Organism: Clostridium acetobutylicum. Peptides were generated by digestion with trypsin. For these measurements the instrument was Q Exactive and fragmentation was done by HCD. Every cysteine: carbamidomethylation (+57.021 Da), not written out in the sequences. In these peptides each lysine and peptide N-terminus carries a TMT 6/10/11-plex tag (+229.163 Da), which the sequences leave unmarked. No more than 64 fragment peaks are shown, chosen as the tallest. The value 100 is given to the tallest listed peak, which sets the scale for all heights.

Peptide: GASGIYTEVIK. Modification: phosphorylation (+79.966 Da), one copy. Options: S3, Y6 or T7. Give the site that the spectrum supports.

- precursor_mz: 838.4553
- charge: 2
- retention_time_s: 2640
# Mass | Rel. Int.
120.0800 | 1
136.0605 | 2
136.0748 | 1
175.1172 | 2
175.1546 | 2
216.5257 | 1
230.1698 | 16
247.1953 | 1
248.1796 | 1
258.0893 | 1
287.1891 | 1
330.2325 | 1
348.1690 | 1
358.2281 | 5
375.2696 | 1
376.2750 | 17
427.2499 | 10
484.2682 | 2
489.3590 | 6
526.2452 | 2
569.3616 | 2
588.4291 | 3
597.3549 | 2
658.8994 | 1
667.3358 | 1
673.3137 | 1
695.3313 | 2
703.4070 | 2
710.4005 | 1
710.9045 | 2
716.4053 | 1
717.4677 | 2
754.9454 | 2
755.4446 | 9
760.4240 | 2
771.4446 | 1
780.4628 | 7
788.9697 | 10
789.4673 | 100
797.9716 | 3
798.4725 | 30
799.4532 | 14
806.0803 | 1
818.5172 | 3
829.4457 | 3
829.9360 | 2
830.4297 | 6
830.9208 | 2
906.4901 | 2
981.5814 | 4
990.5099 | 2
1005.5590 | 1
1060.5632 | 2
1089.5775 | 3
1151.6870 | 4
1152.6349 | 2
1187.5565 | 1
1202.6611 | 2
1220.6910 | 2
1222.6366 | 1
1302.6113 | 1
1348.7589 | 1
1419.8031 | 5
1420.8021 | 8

site: S3 | peptide: GAS[+79.9663]GIYTEVIK. The assignment to S3 agrees with b5 at 695.3313, y6 at 981.5814 and y8 at 1151.6870, while the assignment to Y6 does not. y5 at 818.5172, y6 at 981.5814 and y8 at 1151.6870: consistent with S3, not with T7.

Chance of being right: 99%
Peak identities: 789.4673 [prec-H3PO4++] | 376.2750 [y1] | 230.1698 [tag ion] | 427.2499 [b3-H3PO4] | 489.3590 [y2] | 358.2281 [b2] | 1151.6870 [y8] | 981.5814 [y6] | 818.5172 [y5] | 829.4457 [prec-H2O++] | 588.4291 [y3] | 1089.5775 [b9-H3PO4] | 695.3313 [b5] | 717.4677 [y4] | 829.9360 [prec-NH3++] | 1202.6611 [b10-H3PO4] | 597.3549 [b5-H3PO4] | 990.5099 [b8-H3PO4] | 760.4240 [b6-H3PO4] | 484.2682 [b4-H3PO4] | 287.1891 [b1] | 330.2325 [a2] | 667.3358 [a5] | 1187.5565 [b9] | 136.0748 [Imm-Y]